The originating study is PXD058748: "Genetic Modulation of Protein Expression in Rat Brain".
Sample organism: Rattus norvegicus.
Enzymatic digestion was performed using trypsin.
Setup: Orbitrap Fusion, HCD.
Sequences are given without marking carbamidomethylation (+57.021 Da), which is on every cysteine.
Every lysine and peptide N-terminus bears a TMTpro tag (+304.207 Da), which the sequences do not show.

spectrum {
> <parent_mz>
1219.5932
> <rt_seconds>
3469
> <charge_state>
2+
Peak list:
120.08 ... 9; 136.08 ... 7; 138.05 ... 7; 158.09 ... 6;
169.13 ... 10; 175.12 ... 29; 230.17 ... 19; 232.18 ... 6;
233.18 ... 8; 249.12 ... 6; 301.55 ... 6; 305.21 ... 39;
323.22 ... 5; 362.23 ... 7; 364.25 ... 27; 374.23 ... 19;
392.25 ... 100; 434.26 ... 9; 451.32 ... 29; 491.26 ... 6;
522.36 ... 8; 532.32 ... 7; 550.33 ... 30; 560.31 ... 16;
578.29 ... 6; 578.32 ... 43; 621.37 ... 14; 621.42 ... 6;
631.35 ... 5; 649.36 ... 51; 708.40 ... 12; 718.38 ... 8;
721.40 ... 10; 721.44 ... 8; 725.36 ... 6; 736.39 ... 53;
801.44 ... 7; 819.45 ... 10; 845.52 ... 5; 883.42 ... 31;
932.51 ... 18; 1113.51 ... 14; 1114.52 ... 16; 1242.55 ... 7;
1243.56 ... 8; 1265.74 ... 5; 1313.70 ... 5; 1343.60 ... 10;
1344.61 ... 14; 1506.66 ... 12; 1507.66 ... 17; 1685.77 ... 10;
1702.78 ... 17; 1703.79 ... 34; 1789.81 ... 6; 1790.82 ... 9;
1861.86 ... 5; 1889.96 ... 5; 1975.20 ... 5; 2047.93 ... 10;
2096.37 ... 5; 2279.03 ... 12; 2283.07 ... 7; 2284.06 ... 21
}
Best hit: SWASPVYTETEGTFSSTQR
Confidence in the match: confident, 99%
Error: -0.2 ppm
Matched intensity: 72%
Protein match: LIM domain 7 (Lmo7, A0ABK0LP56)
Protein's organism: Rattus norvegicus
Assignments:
  175.12 y1
  491.26 y4
  578.29 y5
  725.36 y6
  883.42 y8
  1113.51 y10
  1242.55 y11
  1343.60 y12
  1506.66 y13
  1702.78 y15
  1789.81 y16
  392.25 b1
  578.32 b2
  649.36 b3
  736.39 b4
  932.51 b6
  158.09 y1-NH3
  1685.77 y15-NH3
  560.31 b2-H2O
  631.35 b3-H2O
  718.38 b4-H2O
  364.25 a1
  550.33 a2
  621.37 a3
  708.40 a4
  249.12 TF internal
  120.08 imm F
  136.08 imm Y
  305.21 whole tag
  1114.52 y10 isotope
  1243.56 y11 isotope
  1344.61 y12 isotope
  1507.66 y13 isotope
  1703.79 y15 isotope
  1790.82 y16 isotope